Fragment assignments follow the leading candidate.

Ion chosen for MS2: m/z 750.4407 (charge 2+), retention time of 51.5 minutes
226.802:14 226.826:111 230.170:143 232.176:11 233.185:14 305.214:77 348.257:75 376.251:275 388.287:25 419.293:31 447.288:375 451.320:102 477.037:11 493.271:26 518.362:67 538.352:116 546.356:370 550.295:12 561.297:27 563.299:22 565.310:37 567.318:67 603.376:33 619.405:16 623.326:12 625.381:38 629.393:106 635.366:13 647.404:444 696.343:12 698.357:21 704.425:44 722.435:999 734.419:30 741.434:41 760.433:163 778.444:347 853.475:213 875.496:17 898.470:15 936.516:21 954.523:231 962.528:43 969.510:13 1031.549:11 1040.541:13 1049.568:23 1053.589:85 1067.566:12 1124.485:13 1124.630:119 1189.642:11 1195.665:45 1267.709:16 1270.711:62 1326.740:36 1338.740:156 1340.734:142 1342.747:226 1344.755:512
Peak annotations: intact tag 305.214, a1 348.257, b1 376.251, a2 419.293, b2 447.288, y1 451.320, a3 518.362, y2 538.352, b3 546.356, a4 619.405, y3 625.381, b4-H2O 629.393, b4 647.404, y4-H2O 704.425, y4 722.435, p-H2O++ 741.434, b5-H2O 760.433, b5 778.444, y5 853.475, b6 875.496, y6-H2O 936.516, y6 954.523, b7 962.528, b8-H2O 1031.549, b8 1049.568, y7 1053.589, y8 1124.630
Leading candidate: [+304.2071]-AAVTMPSSK[+304.2071] [confident]
Theoretical neutral mass: 1498.8674 Da
Matched intensity: 70%
Backbone bonds with an ion: 8 of 8
Precursor neutral mass: 1498.867 Da

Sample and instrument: Cleavage enzyme: trypsin. Measurements were performed with Orbitrap Fusion Lumos as the instrument.